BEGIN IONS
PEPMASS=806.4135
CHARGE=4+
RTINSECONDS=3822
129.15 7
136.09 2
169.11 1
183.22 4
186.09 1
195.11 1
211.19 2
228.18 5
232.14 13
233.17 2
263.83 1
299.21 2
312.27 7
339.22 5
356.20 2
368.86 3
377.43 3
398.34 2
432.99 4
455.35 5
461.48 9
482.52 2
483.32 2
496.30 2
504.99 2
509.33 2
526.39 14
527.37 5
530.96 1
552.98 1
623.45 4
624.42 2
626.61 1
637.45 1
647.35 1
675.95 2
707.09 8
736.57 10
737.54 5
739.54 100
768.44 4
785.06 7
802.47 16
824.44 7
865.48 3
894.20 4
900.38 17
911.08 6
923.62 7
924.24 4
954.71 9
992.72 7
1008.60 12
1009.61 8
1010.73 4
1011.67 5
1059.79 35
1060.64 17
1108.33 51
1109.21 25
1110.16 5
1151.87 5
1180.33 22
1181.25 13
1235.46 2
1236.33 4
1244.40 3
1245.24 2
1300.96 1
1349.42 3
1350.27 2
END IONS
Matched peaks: 232.14 = y2 +GR, 865.48 = y7, 785.06 = y13(2+), 911.08 = y15(2+) +HD, 1059.79 = y18(2+) +PLS, 707.09 = y18(3+), 1108.33 = y19(2+) +P, 1151.87 = y20(2+) +S, 1180.33 = y21(2+) +G, 1244.40 = y22(2+) +Q, 1349.42 = y24(2+) +PL, 923.62 = y25(3+) +A, 455.35 = b4, 526.39 = b5 +A, 736.57 = b7 +PL, 368.86 = b7(2+), 461.48 = b9(2+) +QG, 1008.60 = b10 +S, 504.99 = b10(2+), 1236.33 = b23(2+), 339.22 = b3-NH3, 509.33 = b5-NH3, 954.71 = y16(2+) or b18-H2O(2+), 527.37 = b5 isotope, 737.54 = b7 isotope, 1009.61 = b10 isotope
Suggested sequence: KVQVAPLQGSPPLSHDDRGFEVIEEFDGR - confident
Mods: none; Monoisotopic mass: 3221.6105 Da; Cleavages seen: 12 of 28; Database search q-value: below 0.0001; Taxon: Mus musculus; Neutral mass: 3221.625 Da

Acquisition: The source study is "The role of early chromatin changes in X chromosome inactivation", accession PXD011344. This sample is of Mus musculus origin. Sample details: strain: TX1072 female embryonic stem cell line or derived clone; material: embryonic stem cell nuclear extract; extract: anti-FLAG immunoprecipitation, on-bead digest. Proteolysis: trypsin. Setup: Orbitrap Fusion, HCD. Expect fragment mass errors of up to 0.5 m/z.